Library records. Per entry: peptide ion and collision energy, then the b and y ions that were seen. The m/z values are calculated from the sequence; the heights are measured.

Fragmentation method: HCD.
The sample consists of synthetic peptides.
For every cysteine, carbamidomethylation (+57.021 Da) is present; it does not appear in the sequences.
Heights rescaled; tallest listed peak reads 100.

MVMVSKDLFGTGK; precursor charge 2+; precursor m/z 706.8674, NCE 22
[
- 147.113 7.0 <y1>
- 204.134 11.0 <y2>
- 231.116 47.0 <b2>
- 305.182 4.0 <y3>
- 362.157 43.0 <b3>
- 362.203 14.0 <y4>
- 461.225 19.0 <b4>
- 509.272 8.0 <y5>
- 526.293 15.0 <y10 2+>
- 548.257 7.0 <b5>
- 591.813 100.0 <y11 2+>
- 622.356 16.0 <y6>
- 641.347 19.0 <y12 2+>
- 676.352 11.0 <b6>
- 737.383 23.0 <y7>
- 791.379 14.0 <b7>
- 865.478 12.0 <y8>
- 904.463 7.0 <b8>
- 952.510 60.0 <y9>
- 1051.578 31.0 <y10>
- 1108.553 3.0 <b10>
- 1182.619 27.0 <y11>
- 1209.601 8.0 <b11>
- 1266.622 5.0 <b12>
]

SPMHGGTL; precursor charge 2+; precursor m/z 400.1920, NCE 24
[
- 132.102 73.0 <y1>
- 185.092 20.0 <b2>
- 233.150 20.0 <y2>
- 284.121 2.0 <b6 2+>
- 334.645 20.0 <b7 2+>
- 347.193 3.0 <y4>
- 356.676 81.0 <y7 2+>
- 453.191 12.0 <b4>
- 484.251 8.0 <y5>
- 510.213 4.0 <b5>
- 567.234 27.0 <b6>
- 615.292 38.0 <y6>
- 668.282 100.0 <b7>
- 712.345 21.0 <y7>
]

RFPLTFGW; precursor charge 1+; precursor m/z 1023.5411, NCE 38
[
- 205.097 34.3 <y1>
- 262.119 85.7 <y2>
- 304.177 100.0 <b2>
- 401.230 11.4 <b3>
- 409.187 20.0 <y3>
- 510.235 8.6 <y4>
- 514.314 17.1 <b4>
- 615.361 17.1 <b5>
- 720.372 34.3 <y6>
- 762.430 14.3 <b6>
- 819.451 34.3 <b7>
- 867.440 20.0 <y7>
]

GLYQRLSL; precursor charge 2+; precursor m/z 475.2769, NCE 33
[
- 132.102 19.0 <y1>
- 171.113 13.0 <b2>
- 219.134 10.0 <y2>
- 334.176 3.0 <b3>
- 390.224 4.0 <y6 2+>
- 488.319 19.0 <y4>
- 616.378 46.0 <y5>
- 618.336 11.0 <b5>
- 731.420 5.0 <b6>
- 779.441 100.0 <y6>
- 818.452 6.0 <b7>
]

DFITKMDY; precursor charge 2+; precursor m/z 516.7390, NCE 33
[
- 182.081 30.3 <y1>
- 263.103 66.7 <b2>
- 297.108 12.1 <y2>
- 376.187 6.1 <b3>
- 428.149 12.1 <y3>
- 477.234 6.1 <b4>
- 556.244 45.5 <y4>
- 657.291 100.0 <y5>
- 736.370 6.1 <b6>
- 770.375 54.5 <y6>
- 851.397 6.1 <b7>
]

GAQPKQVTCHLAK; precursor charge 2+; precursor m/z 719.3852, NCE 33
[
- 129.066 29.0 <b2>
- 147.113 18.0 <y1>
- 218.150 27.0 <y2>
- 331.234 19.0 <y3>
- 542.800 22.0 <y9 2+>
- 554.272 63.0 <b10 2+>
- 591.327 86.0 <y10 2+>
- 610.814 19.0 <b11 2+>
- 628.324 19.0 <y5>
- 646.332 49.0 <b12 2+>
- 709.399 16.0 <b7>
- 729.371 32.0 <y6>
- 828.440 43.0 <y7>
- 956.498 53.0 <y8>
- 970.477 34.0 <b9>
- 1084.593 27.0 <y9>
- 1181.646 100.0 <y10>
]